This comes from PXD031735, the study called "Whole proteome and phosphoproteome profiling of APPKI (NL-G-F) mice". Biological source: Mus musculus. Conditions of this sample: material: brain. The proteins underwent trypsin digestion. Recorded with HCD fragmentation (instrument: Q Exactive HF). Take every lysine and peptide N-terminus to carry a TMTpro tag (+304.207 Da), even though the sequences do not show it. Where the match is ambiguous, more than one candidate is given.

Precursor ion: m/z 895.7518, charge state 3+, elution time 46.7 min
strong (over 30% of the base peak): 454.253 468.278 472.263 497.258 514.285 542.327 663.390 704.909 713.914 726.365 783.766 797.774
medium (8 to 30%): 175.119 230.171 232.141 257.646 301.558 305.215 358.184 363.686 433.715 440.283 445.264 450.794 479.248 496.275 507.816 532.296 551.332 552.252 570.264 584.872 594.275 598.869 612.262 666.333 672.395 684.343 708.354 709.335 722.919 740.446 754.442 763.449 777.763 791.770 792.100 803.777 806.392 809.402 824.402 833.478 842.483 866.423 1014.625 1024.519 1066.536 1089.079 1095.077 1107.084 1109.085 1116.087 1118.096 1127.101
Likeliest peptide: YKNSLET[+79.9663]VGT[+79.9663]PDS[+79.9663]GRGR, 0.65; YKNS[+79.9663]LETVGT[+79.9663]PDS[+79.9663]GRGR, 0.25
Source protein: Synaptotagmin-7 (Syt7, Q9R0N7) | Location: 49-65 | Taxon: Mus musculus | Observed mass: 2684.234 Da
Ion assignments (top candidate): 514.285 = y5-98, 726.365 = y7-98, 713.914 = b7-98^2+, 542.327 = b4-18^2+, 468.278 = b1, 663.390 = b6-18^2+, 507.816 = b3^2+, 305.215 = intact tag, 232.141 = y2, 763.449 = b8-98^2+, 440.283 = a1, 363.686 = y7-98^2+, 598.869 = b5-18^2+, 257.646 = y5-98^2+, 672.395 = b6^2+, 551.332 = b4^2+, 445.264 = y4, 450.794 = b2^2+, 612.262 = y5, 175.119 = y1, 1014.625 = b3